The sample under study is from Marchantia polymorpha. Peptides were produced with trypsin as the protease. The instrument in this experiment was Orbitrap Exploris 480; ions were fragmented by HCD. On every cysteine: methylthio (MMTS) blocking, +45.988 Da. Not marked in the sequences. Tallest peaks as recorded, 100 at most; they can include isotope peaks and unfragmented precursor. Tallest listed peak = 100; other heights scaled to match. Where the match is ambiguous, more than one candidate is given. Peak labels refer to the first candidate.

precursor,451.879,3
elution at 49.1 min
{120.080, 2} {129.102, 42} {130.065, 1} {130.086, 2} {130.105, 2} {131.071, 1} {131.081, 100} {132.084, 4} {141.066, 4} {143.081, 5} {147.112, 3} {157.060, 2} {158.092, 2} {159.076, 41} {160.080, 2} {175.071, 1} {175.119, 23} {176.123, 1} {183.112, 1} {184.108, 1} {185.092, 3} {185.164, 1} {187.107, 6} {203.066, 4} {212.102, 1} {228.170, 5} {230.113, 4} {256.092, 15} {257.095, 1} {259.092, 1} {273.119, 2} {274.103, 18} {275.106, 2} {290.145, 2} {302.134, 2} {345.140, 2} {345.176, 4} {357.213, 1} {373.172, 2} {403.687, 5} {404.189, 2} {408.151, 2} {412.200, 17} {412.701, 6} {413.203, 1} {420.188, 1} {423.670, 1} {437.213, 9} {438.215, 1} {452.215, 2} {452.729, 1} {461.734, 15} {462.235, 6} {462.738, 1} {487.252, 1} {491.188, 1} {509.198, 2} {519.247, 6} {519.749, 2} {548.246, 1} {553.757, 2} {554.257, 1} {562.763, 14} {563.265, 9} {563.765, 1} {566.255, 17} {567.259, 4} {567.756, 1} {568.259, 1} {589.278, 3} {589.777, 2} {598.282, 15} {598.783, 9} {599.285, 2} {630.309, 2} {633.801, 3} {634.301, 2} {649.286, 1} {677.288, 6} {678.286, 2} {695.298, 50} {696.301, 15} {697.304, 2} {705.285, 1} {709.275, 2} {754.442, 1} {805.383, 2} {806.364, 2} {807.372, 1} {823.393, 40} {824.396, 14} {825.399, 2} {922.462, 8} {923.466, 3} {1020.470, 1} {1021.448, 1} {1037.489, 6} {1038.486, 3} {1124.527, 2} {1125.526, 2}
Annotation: 175.119 [y1]; 290.145 [y2]; 437.213 [y3]; 566.255 [y4]; 695.298 [y5]; 823.393 [y6]; 412.200 [y6++]; 922.462 [y7]; 461.734 [y7++]; 1037.489 [y8]; 519.247 [y8++]; 1124.527 [y9]; 562.763 [y9++]; 598.282 [y10++]; 633.801 [y11++]; 159.076 [b2]; 230.113 [b3]; 158.092 [y1-NH3]; 273.119 [y2-NH3]; 420.188 [y3-NH3]; 548.246 [y4-H2O]; 677.288 [y5-H2O]; 805.383 [y6-H2O]; 806.364 [y6-NH3]; 403.687 [y6-NH3++]; 1020.470 [y8-NH3]; 553.757 [y9-H2O++]; 589.278 [y10-H2O++]; 141.066 [b2-H2O]; 212.102 [b3-H2O]; 131.081 [a2]; 143.081 [int. AA]; 175.071 [int. SD-CO]; 203.066 [int. SD]; 228.170 [int. VK]; 256.092 [int. ASD-H2O]; 259.092 [int. EE]; 274.103 [int. ASD]; 302.134 [int. SDV]; 345.140 [int. AASD]; 357.213 [int. VKE]; 373.172 [int. ASDV]; 120.080 [immonium F]; 132.084 [a2 M+1]; 160.080 [b2 M+1]; 176.123 [y1 M+1]; 257.095 [int. ASD-H2O M+1]; 275.106 [int. ASD M+1]; 404.189 [y6-NH3++ M+1]; 412.701 [y6++ M+1]; 413.203 [y6++ M+2]; 438.215 [y3 M+1]; 462.235 [y7++ M+1]; 462.738 [y7++ M+2]; 519.749 [y8++ M+1]; 554.257 [y9-H2O++ M+1]; 563.265 [y9++ M+1]; 563.765 [y9++ M+2]; 567.259 [y4 M+1]; 568.259 [y4 M+2]; 589.777 [y10-H2O++ M+1]; 598.783 [y10++ M+1]; 599.285 [y10++ M+2]; 634.301 [y11++ M+1]; 678.286 [y5-H2O M+1]; 696.301 [y5 M+1]; 697.304 [y5 M+2]; 807.372 [y6-NH3 M+1]; 824.396 [y6 M+1]; 825.399 [y6 M+2]; 923.466 [y7 M+1]; 1038.486 [y8 M+1]; 1125.526 [y9 M+1]
Shortlist: {"SAASDVKEEFDR": "99%"}
Modified residues: none
Molecular formula: C56H88N16O23
Calculated mass: 1352.6208 Da
Share of listed intensity explained: 87%
Backbone bonds with an ion: 11 of 11
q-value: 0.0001
Residues whose order the peaks leave open: none